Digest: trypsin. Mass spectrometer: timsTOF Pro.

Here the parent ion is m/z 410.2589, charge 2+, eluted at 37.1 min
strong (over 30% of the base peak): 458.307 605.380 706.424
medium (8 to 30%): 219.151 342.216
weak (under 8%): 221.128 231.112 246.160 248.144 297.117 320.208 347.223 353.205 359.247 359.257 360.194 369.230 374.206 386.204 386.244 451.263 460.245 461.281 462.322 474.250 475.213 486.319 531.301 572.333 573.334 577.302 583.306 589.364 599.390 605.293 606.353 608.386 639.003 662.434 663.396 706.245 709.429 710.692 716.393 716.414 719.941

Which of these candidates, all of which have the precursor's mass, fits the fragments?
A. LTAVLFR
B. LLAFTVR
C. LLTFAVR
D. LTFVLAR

D, that is, LTFVLAR. Matching b and y ions: 2 for A, 1 for B, 1 for C and 6 for D.

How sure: 99%
Identified fragments:
mz,ion
246.160,y2+
359.247,y3+
458.307,y4+
605.380,y5+
706.424,y6+
461.281,b4+
342.216,y3-NH3+